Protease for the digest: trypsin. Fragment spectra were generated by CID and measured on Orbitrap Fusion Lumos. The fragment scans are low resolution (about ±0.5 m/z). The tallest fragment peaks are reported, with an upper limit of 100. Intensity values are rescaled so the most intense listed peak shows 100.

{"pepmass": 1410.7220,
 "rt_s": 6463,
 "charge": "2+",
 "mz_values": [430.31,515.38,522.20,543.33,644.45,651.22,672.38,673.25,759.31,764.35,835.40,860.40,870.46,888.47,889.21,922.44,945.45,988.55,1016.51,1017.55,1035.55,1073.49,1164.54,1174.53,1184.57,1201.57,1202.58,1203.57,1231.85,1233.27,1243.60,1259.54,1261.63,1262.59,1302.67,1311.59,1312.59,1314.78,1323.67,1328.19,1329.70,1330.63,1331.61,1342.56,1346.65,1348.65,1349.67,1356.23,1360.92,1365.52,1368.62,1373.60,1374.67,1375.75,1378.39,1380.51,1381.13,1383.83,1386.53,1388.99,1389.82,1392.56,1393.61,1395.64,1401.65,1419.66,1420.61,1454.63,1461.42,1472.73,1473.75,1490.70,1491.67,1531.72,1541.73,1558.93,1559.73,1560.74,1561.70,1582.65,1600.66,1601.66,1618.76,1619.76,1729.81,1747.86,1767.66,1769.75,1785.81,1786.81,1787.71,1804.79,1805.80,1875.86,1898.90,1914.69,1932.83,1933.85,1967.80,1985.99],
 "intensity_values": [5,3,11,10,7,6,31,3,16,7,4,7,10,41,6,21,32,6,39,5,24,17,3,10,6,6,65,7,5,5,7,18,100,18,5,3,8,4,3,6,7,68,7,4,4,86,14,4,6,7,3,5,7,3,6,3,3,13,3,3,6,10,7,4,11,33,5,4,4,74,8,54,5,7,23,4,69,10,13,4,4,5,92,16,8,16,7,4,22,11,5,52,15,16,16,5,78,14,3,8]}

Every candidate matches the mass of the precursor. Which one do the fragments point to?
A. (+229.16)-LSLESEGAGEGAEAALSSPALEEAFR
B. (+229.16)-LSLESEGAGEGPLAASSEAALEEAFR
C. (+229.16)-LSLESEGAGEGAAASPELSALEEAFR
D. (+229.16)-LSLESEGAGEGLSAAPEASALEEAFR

Choice C, (+229.16)-LSLESEGAGEGAAASPELSALEEAFR. Per candidate, the matched b and y ions number 24 for A, 25 for B, 34 for C and 24 for D.

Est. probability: 99%
Assignments:
430.31	b2
515.38	a3
522.20	y4
543.33	b3
644.45	a4
651.22	y5
672.38	b4
673.25	b4 13C
759.31	b5
764.35	y6
835.40	y7
860.40	a6
870.46	b6-H2O
888.47	b6
922.44	y8
945.45	b7
988.55	a8
1016.51	b8
1035.55	y9
1073.49	b9
1164.54	y10
1174.53	a10
1184.57	b10-H2O
1202.58	b10
1203.57	b10 13C
1243.60	y11-H2O
1259.54	b11
1261.63	y11
1262.59	y11 13C
1302.67	a12
1312.59	b12-H2O
1330.63	b12
1348.65	y12
1349.67	y12 13C
1419.66	y13
1420.61	y13 13C
1454.63	b14-H2O
1472.73	b14
1473.75	b14 13C
1490.70	y14
1491.67	y14 13C
1531.72	a15
1541.73	b15-H2O
1559.73	b15
1560.74	b15 13C
1561.70	y15
1600.66	y16-H2O
1618.76	y16
1619.76	y16 13C
1729.81	y17-H2O
1747.86	y17
1785.81	b17
1804.79	y18
1805.80	y18 13C
1875.86	y19
1898.90	b18
1932.83	y20
1933.85	y20 13C
1985.99	b19